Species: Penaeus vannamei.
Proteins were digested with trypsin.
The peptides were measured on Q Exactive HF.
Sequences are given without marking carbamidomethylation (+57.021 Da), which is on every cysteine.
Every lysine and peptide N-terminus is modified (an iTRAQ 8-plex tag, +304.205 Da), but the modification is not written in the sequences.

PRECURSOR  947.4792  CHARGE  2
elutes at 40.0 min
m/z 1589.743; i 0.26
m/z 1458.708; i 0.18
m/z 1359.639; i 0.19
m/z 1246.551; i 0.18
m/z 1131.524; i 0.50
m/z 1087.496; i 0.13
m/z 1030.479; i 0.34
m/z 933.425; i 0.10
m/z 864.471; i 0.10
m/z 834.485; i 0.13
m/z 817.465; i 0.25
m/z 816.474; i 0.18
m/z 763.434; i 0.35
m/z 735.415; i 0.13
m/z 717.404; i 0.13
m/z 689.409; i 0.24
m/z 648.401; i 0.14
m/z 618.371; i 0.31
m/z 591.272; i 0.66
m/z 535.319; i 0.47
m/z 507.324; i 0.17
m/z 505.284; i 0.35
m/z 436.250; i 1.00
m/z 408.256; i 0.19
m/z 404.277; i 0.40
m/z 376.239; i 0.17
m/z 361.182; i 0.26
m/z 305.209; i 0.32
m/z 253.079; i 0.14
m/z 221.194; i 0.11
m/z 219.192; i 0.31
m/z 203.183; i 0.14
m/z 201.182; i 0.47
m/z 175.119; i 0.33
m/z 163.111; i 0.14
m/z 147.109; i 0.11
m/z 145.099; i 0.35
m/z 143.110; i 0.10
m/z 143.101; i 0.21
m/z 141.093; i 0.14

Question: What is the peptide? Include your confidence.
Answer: {"MVIDTPGLGDTEGER": "high, 99%"}

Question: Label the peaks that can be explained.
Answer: 436.250 [b1], 591.272 [y5], 1131.524 [y11], 535.319 [b2], 763.434 [b4], 1030.479 [y10], 175.119 [y1], 361.182 [y3], 408.256 [a1], 1359.639 [y13], 1458.708 [y14], 1246.551 [y12], 507.324 [a2], 648.401 [b3], 933.425 [y9], 864.471 [b5]

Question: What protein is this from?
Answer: Putative beta-tubulin (C7M84_019241, A0A423SFE4), residues 422 to 436 (other genes whose proteins hold it: 1).